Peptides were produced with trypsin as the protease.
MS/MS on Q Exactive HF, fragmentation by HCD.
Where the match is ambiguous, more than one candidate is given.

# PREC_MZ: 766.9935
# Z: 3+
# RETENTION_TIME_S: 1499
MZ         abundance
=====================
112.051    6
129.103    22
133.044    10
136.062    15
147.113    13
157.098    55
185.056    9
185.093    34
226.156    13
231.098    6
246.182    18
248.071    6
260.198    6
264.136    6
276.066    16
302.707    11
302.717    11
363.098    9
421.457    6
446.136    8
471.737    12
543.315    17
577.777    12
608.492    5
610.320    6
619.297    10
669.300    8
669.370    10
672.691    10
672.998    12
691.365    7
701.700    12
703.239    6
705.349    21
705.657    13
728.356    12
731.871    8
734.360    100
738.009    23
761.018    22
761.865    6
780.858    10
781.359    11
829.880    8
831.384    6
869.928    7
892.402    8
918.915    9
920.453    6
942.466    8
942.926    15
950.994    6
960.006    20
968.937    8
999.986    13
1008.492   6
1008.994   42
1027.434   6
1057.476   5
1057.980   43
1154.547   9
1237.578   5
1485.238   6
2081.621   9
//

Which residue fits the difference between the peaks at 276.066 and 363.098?
Taking the difference yields 87.032, in agreement with serine (S), residue mass 87.032.

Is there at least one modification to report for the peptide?
Yes. Reportable: carbamidomethylation on C1 and phosphorylation on T10.

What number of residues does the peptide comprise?
It contains 21 residues.

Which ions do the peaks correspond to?
- 147.11: y1 +K
- 260.20: y2 +I
- 691.37: y6
- 942.47: y9 +GGH
- 471.74: y9 2+
- 1154.55: y11 +PD
- 577.78: y11 2+
- 780.86: y14 2+ +PKT[+79.9663]
- 831.38: y15 2+ +T
- 968.94: y18 2+ +TSS
- 276.07: b2 +C[+57.0215]D
- 363.10: b3 +S
- 129.10: y1-H2O
- 1237.58: y12-H3PO4
- 619.30: y12-H3PO4 2+
- 731.87: y14-H3PO4 2+
- 446.14: b4-H2O
- 133.04: a1
- 248.07: a2
- 781.36: y14 2+ isotope

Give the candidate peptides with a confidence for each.
1. C[+57.0215]DSTSSTPKT[+79.9663]PDGGHSSQEIK, probability 99%